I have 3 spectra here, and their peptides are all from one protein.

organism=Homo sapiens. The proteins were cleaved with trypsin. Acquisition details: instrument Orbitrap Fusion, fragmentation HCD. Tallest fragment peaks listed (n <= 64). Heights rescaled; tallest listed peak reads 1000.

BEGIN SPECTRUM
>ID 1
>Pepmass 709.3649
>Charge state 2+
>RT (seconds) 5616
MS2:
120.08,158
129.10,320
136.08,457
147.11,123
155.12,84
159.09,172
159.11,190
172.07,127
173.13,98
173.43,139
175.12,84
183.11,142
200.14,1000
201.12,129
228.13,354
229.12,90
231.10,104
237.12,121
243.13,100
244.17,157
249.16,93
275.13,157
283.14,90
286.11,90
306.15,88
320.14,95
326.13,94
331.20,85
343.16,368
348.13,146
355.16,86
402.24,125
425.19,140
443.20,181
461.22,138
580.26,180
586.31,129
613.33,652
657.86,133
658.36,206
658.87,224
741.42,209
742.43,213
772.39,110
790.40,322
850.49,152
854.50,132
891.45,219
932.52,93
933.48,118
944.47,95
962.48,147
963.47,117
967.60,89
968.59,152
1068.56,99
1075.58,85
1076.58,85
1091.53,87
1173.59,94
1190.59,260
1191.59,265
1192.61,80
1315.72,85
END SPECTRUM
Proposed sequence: NIDLATPLHHTW (confident, 99%)
Labelled peaks: 159.09: imm. W | 200.14: a2 | 228.13: b2 | 306.15: y2 | 326.13: b3-17 | 343.16: b3 | 425.19: y3-18 | 443.20: y3 | 580.26: y4 | 586.31: internal-PLHHT | 772.39: y6-18 | 790.40: y6 | 891.45: y7 | 944.47: y8-18 | 962.48: y8 | 1190.59: y10 | 1191.59: y10 M+1

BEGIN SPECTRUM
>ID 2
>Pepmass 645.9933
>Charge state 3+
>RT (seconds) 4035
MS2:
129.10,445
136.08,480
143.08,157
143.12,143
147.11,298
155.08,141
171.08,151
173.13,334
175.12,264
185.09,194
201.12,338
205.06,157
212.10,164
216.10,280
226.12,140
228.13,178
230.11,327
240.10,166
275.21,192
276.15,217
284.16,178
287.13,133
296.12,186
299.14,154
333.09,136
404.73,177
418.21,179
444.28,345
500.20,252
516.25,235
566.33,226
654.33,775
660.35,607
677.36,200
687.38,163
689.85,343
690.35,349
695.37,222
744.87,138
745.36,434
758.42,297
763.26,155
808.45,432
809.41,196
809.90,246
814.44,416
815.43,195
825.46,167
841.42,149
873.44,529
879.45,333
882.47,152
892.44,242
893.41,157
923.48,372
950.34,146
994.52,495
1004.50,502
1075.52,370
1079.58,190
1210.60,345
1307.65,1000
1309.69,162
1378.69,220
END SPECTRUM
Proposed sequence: ISTQQAPSEADLEQYKK (confident, 99%)
Labelled peaks: 129.10: y1-18 | 136.08: imm. Y | 147.11: y1 | 173.13: a2 | 185.09: internal-PS | 201.12: b2 | 212.10: internal-TQ-18 | 230.11: internal-TQ | 275.21: y2 | 284.16: b3-18 | 404.73: y6^2 | 566.33: y4 | 654.33: y11^2 | 677.36: y5-18 | 689.85: y12^2 | 690.35: y12^2 M+1 | 695.37: y5 | 744.87: y13-18^2 | 745.36: y13-17^2 | 808.45: y6 | 923.48: y7 | 994.52: y8 | 1210.60: y10 | 1307.65: y11 | 1378.69: y12

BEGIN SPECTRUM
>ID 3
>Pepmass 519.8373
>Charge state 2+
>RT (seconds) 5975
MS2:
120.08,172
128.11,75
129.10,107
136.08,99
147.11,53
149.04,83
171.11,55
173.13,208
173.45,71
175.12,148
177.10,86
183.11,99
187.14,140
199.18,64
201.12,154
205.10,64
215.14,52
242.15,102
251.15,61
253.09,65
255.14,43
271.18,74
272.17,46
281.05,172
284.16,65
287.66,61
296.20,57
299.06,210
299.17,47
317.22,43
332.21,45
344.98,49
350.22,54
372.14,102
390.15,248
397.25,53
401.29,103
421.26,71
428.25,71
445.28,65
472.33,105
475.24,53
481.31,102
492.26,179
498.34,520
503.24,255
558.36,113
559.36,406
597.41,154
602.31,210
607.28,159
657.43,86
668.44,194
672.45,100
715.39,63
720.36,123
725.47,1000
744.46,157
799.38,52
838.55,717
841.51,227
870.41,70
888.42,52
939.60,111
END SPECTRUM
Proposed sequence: VTLGAVPIIR (confident, 99%)
Labelled peaks: 171.11: internal-LG | 173.13: a2 | 175.12: y1 | 183.11: b2-18 | 187.14: internal-TL-28 | 201.12: b2 | 215.14: internal-TL | 242.15: internal-LGA | 271.18: y2-17 | 296.20: b3-18 | 401.29: y3 | 481.31: y4-17 | 498.34: y4 | 597.41: y5 | 668.44: y6 | 725.47: y7 | 838.55: y8 | 939.60: y9

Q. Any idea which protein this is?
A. Sec1 family domain-containing protein 1 (SCFD1, Q8WVM8).

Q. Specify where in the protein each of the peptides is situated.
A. VTLGAVPIIR (202-211), NIDLATPLHHTW (264-275), ISTQQAPSEADLEQYKK (462-478).

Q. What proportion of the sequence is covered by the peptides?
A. Covered: 39 of 642 residues = 6%.